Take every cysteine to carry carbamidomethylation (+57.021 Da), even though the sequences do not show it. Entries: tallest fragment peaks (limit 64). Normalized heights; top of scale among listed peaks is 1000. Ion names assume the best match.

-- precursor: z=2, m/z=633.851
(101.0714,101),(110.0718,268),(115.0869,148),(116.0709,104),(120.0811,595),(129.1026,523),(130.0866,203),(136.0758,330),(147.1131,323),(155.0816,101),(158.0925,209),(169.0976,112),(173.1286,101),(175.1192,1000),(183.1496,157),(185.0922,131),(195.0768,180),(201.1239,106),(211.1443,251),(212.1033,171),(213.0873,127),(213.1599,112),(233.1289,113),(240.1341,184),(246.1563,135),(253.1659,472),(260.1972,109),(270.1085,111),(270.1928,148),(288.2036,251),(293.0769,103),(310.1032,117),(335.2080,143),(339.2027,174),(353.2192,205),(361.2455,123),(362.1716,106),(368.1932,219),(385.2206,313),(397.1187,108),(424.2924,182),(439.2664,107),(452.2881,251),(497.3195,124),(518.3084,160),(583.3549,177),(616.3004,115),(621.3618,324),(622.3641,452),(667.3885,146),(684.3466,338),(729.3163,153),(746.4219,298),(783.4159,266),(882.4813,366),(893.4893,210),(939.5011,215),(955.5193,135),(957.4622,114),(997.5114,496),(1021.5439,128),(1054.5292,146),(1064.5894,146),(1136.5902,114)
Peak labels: 175.1192 [y(1) +R]; 246.1563 [y(2) +A]; 684.3466 [y(5) +YFQ]; 783.4159 [y(6) +V]; 882.4813 [y(7) +V]; 997.5114 [y(8) +D]; 270.1928 [b(2) +IR]; 385.2206 [b(3) +D]; 583.3549 [b(5) +VV]; 746.4219 [b(6) +Y]; 893.4893 [b(7) +F]; 1021.5439 [b(8) +Q]; 158.0925 [y(1)-NH3]; 1136.5902 [y(9)-NH3]; 253.1659 [b(2)-NH3]; 368.1932 [b(3)-NH3]; 101.0714 [imm. Q]; 120.0811 [imm. F]; 136.0758 [imm. Y]
Proposed sequence: IRDVVYFQAR, very strong
Modified residues: none; Molecular formula: C58H91N17O15; Theoretical neutral mass: 1265.6881 Da; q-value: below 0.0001; Protein match: Anaphase-promoting complex subunit 5 (ANAPC5, Q9UJX4); Taxon: Homo sapiens; Neutral mass: 1265.687 Da; Residues the ladder does not order: I1-R2

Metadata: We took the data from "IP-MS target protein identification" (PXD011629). Sample details: material: SDS-PAGE gel band of immunoprecipitate; treatment: immunoprecipitation with monoclonal antibody; extract: antibody pull-down, in-gel digest. Proteins were digested with trypsin. Fragmentation = HCD.